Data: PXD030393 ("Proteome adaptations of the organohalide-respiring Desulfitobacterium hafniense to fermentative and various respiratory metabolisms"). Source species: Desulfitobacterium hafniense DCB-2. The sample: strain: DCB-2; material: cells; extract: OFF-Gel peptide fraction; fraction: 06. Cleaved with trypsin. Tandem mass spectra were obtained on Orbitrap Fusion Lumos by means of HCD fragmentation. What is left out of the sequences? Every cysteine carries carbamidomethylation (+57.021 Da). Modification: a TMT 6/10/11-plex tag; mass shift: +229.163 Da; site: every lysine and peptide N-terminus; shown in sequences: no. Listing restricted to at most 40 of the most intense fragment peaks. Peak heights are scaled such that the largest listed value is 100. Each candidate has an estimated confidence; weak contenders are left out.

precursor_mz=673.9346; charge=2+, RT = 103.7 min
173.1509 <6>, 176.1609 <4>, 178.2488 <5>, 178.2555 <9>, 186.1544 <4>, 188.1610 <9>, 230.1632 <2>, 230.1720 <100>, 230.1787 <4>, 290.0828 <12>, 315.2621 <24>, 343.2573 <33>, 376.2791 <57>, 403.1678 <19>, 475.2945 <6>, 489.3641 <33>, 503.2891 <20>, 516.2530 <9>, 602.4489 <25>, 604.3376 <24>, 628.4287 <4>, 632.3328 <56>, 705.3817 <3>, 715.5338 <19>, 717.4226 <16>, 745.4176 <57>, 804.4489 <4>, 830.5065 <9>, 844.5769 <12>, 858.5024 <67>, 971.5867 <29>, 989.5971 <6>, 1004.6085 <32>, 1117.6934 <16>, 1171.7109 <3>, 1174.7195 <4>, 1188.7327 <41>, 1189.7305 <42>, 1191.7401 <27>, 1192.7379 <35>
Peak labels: 230.1720 = tag ion, 290.0828 = int CE, 315.2621 = a1, 343.2573 = b1, 376.2791 = y1, 403.1678 = int CEL, 475.2945 = a2, 489.3641 = y2, 503.2891 = b2, 516.2530 = int CELL, 602.4489 = y3, 604.3376 = a3, 632.3328 = b3, 715.5338 = y4, 717.4226 = a4, 745.4176 = b4, 830.5065 = a5, 844.5769 = y5, 858.5024 = b5, 971.5867 = b6, 1004.6085 = y6
Ranked matches:
#1 LCELLIK	99%
PTMs: only the fixed ones
Chemical formula: C56[13C]8H113N11[15N]2O15S
Precursor mass error: +10.2 ppm
Backbone bonds with an ion: 6 of 6
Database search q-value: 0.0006
Source protein: ATP-dependent endonuclease of the OLD family-like protein (Dhaf_4449, B8FVQ2)
Location: 3-9
Organism: Desulfitobacterium hafniense
Observed mass: 1345.855 Da